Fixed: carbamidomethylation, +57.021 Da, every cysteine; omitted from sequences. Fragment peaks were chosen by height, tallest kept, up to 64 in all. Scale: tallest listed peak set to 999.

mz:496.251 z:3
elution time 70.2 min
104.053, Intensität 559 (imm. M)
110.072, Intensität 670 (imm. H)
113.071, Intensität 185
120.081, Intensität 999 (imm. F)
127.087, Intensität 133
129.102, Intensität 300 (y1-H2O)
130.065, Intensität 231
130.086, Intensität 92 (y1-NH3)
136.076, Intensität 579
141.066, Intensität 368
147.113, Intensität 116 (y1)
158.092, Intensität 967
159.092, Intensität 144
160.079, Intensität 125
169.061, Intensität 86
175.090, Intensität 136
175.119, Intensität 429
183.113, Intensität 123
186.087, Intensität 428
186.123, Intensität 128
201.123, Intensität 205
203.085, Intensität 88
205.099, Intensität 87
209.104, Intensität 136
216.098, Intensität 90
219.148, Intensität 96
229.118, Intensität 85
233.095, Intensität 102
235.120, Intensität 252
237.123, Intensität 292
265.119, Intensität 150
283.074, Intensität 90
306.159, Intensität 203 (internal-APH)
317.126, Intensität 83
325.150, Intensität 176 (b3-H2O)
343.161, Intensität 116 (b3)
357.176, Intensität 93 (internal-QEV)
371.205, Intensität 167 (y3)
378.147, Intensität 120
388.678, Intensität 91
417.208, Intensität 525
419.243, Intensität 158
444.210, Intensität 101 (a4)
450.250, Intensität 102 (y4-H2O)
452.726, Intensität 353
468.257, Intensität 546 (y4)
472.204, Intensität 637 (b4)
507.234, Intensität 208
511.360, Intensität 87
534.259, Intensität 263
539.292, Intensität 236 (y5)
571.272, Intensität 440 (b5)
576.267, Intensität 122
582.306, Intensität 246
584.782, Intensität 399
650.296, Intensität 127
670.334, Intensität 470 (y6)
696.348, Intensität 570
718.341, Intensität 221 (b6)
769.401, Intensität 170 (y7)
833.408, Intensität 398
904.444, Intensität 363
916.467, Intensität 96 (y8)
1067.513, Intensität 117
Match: [+26.0157]-TSQEVFVMAPHSK (probable)
Modifications: an acetaldehyde adduct on the N-terminus; Explained intensity: 40%; Bond coverage: 9 of 12; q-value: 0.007; Protein: Vitellogenin (NEMVEDRAFT_v1g205229, A7S177); Residues: 1014-1026; Residues the ladder does not order: T1-Q3, H11-S12

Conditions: The sample was sourced from Nematostella vectensis. Protein cleavage by trypsin. Note that the data were acquired on Q Exactive with HCD fragmentation.